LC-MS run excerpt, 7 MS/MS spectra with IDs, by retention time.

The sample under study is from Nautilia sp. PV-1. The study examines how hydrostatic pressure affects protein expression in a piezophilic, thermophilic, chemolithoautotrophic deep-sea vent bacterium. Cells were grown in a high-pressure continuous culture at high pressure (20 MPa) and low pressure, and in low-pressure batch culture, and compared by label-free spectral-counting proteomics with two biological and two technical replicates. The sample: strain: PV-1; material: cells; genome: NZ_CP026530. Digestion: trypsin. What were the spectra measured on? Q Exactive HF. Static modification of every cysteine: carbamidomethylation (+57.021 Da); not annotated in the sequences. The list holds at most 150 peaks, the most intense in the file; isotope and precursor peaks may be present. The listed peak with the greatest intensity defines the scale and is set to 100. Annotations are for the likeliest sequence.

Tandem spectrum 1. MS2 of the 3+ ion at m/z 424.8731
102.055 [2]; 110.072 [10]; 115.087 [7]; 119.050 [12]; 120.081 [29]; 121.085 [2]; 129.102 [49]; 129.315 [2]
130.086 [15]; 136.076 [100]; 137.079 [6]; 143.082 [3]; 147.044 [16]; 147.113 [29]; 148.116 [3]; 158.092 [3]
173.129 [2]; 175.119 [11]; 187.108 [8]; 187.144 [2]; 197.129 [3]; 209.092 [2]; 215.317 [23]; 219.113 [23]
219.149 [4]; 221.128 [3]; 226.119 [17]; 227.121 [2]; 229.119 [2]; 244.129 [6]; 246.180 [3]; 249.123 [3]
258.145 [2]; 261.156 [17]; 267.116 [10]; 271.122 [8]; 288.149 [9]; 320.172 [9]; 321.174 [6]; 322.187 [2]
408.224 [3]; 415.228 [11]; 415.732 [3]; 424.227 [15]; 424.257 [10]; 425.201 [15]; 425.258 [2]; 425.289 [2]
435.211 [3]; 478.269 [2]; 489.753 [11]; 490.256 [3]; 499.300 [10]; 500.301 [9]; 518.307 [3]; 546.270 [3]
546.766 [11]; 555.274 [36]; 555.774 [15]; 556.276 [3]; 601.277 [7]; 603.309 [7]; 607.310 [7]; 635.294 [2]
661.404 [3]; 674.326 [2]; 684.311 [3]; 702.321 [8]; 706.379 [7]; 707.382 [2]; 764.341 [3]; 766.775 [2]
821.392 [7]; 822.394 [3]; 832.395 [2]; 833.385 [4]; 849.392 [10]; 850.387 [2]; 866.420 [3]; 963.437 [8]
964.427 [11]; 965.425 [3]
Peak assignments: 147.11 -> y1 +K; 261.16 -> y2 +N; 408.22 -> y3 +F; 489.75 -> y8^2; 555.27 -> y9^2 +M; 635.29 -> b5; 764.34 -> b6 +E; 129.10 -> y1-18; 130.09 -> y1-17; 244.13 -> y2-17; 546.27 -> y9-18^2; 546.77 -> y9-17^2; 267.12 -> a2; 221.13 -> int. TF-28; 249.12 -> int. TF; 288.15 -> int. MR; 102.06 -> imm E; 120.08 -> imm F; 136.08 -> imm Y; 121.09 -> imm F isotope; 137.08 -> imm Y isotope; 148.12 -> y1 isotope; 490.26 -> y8^2 isotope; 555.77 -> y9^2 isotope; 556.28 -> y9^2 2nd isotope
Putative peptide: YMRPSETFNK
Probability correct: 0.99

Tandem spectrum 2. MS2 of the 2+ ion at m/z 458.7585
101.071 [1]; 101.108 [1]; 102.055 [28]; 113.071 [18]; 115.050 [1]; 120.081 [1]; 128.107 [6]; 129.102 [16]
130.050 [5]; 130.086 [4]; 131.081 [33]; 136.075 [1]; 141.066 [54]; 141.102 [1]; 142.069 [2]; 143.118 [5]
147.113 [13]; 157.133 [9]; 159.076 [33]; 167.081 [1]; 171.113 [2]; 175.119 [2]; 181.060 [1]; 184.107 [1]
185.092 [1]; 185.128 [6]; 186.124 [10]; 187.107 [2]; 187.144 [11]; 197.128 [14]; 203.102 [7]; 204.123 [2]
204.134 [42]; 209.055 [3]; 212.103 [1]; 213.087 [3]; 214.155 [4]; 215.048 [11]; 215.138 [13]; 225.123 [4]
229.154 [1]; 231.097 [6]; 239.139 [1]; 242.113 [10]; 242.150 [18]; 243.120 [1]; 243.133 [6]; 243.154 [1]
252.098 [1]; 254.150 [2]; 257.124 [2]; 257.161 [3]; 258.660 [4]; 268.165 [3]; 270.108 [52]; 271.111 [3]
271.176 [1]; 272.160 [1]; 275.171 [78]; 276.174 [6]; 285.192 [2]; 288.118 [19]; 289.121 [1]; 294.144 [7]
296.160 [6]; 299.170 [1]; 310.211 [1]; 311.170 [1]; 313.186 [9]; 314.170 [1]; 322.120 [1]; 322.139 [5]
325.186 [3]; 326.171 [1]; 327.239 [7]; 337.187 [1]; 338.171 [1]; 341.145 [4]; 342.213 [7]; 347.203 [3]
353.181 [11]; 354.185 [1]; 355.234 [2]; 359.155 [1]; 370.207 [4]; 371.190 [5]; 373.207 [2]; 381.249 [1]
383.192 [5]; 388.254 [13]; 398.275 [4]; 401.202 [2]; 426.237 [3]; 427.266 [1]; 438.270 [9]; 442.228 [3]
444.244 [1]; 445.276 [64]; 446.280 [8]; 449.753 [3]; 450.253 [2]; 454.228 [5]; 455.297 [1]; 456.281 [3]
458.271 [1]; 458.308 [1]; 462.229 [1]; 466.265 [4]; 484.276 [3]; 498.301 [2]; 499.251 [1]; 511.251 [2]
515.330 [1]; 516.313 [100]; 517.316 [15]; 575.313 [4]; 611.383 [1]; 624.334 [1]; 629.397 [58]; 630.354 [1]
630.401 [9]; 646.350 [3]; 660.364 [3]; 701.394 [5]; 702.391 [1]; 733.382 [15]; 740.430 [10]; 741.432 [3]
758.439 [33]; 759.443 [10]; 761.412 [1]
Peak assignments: 147.11 -> y1 +K; 204.13 -> y2 +G; 275.17 -> y3 +A; 388.25 -> y4 +I; 445.28 -> y5 +G; 516.31 -> y6 +A; 258.66 -> y6^2; 629.40 -> y7 +L; 758.44 -> y8 +E; 159.08 -> b2 +GT; 288.12 -> b3 +E; 401.20 -> b4 +L; 129.10 -> y1-18; 130.09 -> y1-17; 186.12 -> y2-18; 187.11 -> y2-17; 257.16 -> y3-18; 740.43 -> y8-18; 141.07 -> b2-18; 270.11 -> b3-18; 383.19 -> b4-18; 454.23 -> b5-18; 511.25 -> b6-18; 624.33 -> b7-18; 131.08 -> a2; 373.21 -> a4; 449.75 -> parent-18^2; 143.12 -> int. GI-28; 157.13 -> int. LA-28; 171.11 -> int. GI; 185.13 -> int. LA; 203.10 -> int. TE-28; 213.09 -> int. TE-18; 215.14 -> int. EL-28; 225.12 -> int. EL-18; 231.10 -> int. TE; 242.15 -> int. LAG; 243.13 -> int. EL; 296.16 -> int. ELA-18; 299.17 -> int. GIAG; 313.19 -> int. AGIA; 314.17 -> int. ELA; 355.23 -> int. LAGI; 371.19 -> int. ELAG; 101.11 -> imm K; 102.06 -> imm E; 142.07 -> b2-18 isotope; 243.15 -> int. LAG isotope; 271.11 -> b3-18 isotope; 276.17 -> y3 isotope; 289.12 -> b3 isotope; 446.28 -> y5 isotope; 450.25 -> parent-18^2 isotope; 517.32 -> y6 isotope; 630.40 -> y7 isotope; 741.43 -> y8-18 isotope; 759.44 -> y8 isotope
Putative peptide: GTELAGIAGK
Probability correct: 0.99

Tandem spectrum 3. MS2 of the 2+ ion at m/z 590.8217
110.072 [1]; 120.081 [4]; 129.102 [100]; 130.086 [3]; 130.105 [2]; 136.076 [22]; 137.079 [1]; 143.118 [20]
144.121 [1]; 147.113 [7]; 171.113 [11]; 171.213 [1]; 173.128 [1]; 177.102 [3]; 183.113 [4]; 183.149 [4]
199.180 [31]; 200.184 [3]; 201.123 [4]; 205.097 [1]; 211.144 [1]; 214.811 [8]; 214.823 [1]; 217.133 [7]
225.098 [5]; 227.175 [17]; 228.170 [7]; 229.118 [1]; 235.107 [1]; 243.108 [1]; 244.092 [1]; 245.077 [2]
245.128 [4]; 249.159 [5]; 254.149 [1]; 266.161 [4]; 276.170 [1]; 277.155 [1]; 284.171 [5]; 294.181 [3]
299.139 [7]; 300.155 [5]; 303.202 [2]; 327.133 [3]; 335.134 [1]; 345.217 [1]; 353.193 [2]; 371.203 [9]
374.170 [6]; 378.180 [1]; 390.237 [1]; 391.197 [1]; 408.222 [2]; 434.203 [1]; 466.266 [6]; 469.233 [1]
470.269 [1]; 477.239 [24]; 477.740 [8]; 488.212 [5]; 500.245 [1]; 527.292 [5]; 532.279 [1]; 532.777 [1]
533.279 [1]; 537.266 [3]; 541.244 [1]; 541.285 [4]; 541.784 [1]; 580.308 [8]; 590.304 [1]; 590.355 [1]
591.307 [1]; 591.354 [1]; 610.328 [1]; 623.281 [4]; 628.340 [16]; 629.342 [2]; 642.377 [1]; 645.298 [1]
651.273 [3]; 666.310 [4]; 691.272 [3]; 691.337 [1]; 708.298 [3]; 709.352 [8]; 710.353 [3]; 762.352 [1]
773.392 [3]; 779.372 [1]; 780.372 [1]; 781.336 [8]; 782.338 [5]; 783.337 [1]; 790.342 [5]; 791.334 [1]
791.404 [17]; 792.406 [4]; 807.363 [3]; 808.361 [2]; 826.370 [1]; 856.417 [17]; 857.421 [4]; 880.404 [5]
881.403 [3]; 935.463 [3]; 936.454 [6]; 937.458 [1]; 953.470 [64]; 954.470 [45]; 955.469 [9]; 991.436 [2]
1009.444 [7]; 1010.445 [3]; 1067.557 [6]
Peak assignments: 147.11 -> y1 +K; 284.17 -> y2 +H; 371.20 -> y3 +S; 470.27 -> y4 +V; 527.29 -> y5 +G; 628.34 -> y6 +T; 791.40 -> y7 +Y; 1067.56 -> y9 +LY; 227.18 -> b2 +IL; 390.24 -> b3 +Y; 129.10 -> y1-18; 130.09 -> y1-17; 266.16 -> y2-18; 353.19 -> y3-18; 610.33 -> y6-18; 773.39 -> y7-18; 936.45 -> y8-18; 199.18 -> a2; 110.07 -> imm H; 136.08 -> imm Y; 130.11 -> y1-18 isotope; 137.08 -> imm Y isotope; 200.18 -> a2 isotope; 629.34 -> y6 isotope; 792.41 -> y7 isotope; 937.46 -> y8-18 isotope
Putative peptide: ILYYTGVSHK
Probability correct: 0.99

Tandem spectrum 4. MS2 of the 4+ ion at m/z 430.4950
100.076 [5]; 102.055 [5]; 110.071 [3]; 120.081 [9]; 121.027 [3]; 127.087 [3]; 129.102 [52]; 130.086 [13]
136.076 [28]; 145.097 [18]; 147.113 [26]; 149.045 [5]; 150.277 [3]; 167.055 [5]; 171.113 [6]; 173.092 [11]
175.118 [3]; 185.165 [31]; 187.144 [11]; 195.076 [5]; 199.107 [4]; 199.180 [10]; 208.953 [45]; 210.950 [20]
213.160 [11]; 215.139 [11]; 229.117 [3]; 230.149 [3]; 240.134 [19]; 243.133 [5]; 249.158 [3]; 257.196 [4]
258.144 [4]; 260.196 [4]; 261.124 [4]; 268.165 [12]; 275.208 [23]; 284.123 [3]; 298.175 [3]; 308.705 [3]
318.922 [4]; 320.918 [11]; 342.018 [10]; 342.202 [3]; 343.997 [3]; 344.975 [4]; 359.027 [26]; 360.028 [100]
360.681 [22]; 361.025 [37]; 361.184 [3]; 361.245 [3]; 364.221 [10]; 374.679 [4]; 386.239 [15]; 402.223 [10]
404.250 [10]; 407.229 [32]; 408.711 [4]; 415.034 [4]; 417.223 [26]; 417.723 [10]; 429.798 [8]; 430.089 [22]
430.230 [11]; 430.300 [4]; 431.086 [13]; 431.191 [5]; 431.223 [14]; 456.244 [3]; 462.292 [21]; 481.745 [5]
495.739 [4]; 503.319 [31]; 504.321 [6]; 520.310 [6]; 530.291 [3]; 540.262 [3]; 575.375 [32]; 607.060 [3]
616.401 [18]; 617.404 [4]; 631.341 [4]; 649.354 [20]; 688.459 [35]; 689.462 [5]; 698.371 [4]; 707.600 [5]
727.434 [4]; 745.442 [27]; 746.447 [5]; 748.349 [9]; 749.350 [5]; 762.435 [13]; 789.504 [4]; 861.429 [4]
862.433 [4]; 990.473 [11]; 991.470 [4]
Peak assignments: 147.11 -> y1 +K; 275.21 -> y2 +K; 404.25 -> y3 +E; 503.32 -> y4 +V; 616.40 -> y5 +I; 308.71 -> y5^2; 745.44 -> y6 +E; 402.22 -> y13^4; 698.37 -> b6; 861.43 -> b7 +Y; 129.10 -> y1-18; 130.09 -> y1-17; 257.20 -> y2-18; 386.24 -> y3-18; 727.43 -> y6-18; 364.22 -> y6-18^2; 631.34 -> y10-18^2; 649.35 -> b11-18^2; 342.20 -> int. EIV; 456.24 -> int. PTKE; 748.35 -> int. PTKEEY; 102.06 -> imm E; 136.08 -> imm Y; 504.32 -> y4 isotope; 617.40 -> y5 isotope; 746.45 -> y6 isotope; 749.35 -> int. PTKEEY isotope; 862.43 -> b7 isotope
Putative peptide: IPTKEEYLEIVEKK
Probability correct: 0.99

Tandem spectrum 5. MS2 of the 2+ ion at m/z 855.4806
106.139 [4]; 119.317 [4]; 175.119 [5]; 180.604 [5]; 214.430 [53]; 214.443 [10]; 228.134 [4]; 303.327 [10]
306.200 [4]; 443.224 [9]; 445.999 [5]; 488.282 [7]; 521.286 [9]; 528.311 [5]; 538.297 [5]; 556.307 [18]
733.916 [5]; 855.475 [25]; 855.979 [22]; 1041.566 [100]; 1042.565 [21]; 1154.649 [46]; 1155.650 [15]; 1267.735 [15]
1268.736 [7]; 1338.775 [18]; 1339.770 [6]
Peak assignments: 175.12 -> y1 +R; 488.28 -> y4 +EAI; 1041.57 -> y9; 521.29 -> y9^2; 1154.65 -> y10 +L; 1267.74 -> y11 +I; 1338.78 -> y12 +A; 733.92 -> y13^2 +Q; 443.22 -> b5; 556.31 -> b6 +I; 538.30 -> b6-18; 528.31 -> a6; 855.48 -> parent^2; 228.13 -> int. VQ; 855.98 -> parent^2 isotope; 1042.57 -> y9 isotope; 1155.65 -> y10 isotope; 1268.74 -> y11 isotope; 1339.77 -> y12 isotope
Putative peptide: GSVQAILPVNKDEAIR
Probability correct: 0.90

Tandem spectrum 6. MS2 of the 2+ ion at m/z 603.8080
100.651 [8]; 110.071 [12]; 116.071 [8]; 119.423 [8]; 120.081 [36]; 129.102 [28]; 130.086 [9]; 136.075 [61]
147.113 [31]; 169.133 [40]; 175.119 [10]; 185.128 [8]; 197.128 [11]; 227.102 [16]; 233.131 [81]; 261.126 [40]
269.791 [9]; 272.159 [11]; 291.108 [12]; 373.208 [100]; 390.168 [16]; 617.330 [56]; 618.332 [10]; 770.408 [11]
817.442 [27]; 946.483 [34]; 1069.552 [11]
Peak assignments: 147.11 -> y1 +K; 373.21 -> y3 +PE; 617.33 -> y5 +PF; 817.44 -> y7 +SL; 946.48 -> y8 +E; 261.13 -> b2 +M(+15.99)L; 390.17 -> b3 +E; 129.10 -> y1-18; 130.09 -> y1-17; 197.13 -> b2-64; 770.41 -> b7-64; 233.13 -> a2; 227.10 -> int. PE; 120.08 -> imm F; 618.33 -> y5 isotope
Putative peptide: M(+15.99)LESLPFPEK
Probability correct: 0.99

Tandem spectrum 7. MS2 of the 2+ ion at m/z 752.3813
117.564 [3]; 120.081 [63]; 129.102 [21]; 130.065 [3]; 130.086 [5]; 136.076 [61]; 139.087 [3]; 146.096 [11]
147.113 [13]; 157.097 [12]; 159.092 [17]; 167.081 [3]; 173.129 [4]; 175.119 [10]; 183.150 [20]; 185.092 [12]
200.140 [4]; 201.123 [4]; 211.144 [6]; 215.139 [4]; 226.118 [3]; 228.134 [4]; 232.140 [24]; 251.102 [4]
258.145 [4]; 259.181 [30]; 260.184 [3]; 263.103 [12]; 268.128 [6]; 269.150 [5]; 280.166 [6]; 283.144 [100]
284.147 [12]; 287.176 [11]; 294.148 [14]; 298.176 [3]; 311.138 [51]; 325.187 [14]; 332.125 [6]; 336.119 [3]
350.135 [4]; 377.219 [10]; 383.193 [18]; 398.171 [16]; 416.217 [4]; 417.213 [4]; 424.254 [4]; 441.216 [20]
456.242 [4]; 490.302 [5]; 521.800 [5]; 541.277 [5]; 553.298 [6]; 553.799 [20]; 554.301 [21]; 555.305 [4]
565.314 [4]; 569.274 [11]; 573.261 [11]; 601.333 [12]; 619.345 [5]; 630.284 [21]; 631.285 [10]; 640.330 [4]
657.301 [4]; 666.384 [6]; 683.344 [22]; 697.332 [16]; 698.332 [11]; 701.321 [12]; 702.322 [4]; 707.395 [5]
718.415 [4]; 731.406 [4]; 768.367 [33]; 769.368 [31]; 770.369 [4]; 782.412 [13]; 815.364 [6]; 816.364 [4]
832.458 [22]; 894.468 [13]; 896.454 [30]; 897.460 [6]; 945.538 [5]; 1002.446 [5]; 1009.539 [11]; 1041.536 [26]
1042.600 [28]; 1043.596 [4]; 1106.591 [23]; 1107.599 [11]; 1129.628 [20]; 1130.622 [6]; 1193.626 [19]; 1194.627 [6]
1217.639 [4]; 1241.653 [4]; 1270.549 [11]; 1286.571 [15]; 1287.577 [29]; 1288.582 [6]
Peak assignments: 147.11 -> y1 +K; 294.15 -> y2 +M(+15.99); 441.22 -> y3 +F; 554.30 -> y4 +I; 683.34 -> y5 +E; 782.41 -> y6 +V; 896.45 -> y7 +N; 1009.54 -> y8 +L; 1106.59 -> y9 +P; 553.80 -> y9^2; 1193.63 -> y10 +S; 311.14 -> b2 +FY; 398.17 -> b3 +S; 129.10 -> y1-18; 130.09 -> y1-17; 377.22 -> y3-64; 490.30 -> y4-64; 619.35 -> y5-64; 718.42 -> y6-64; 383.19 -> y6-17^2; 832.46 -> y7-64; 945.54 -> y8-64; 521.80 -> y9-64^2; 1129.63 -> y10-64; 283.14 -> a2; 157.10 -> int. SP-28; 167.08 -> int. SP-18; 183.15 -> int. PL-28; 185.09 -> int. SP; 200.14 -> int. LN-28; 211.14 -> int. PL; 228.13 -> int. LN; 251.10 -> int. YS; 280.17 -> int. SPL-18; 298.18 -> int. SPL; 325.19 -> int. PLN; 424.25 -> int. PLNV; 456.24 -> int. LNVE; 553.30 -> int. PLNVE; 666.38 -> int. PLNVEI; 120.08 -> imm F; 136.08 -> imm Y; 284.15 -> a2 isotope; 555.31 -> y4 isotope; 897.46 -> y7 isotope; 1107.60 -> y9 isotope; 1130.62 -> y10-64 isotope; 1194.63 -> y10 isotope
Putative peptide: FYSPLNVEIFM(+15.99)K
Probability correct: 0.99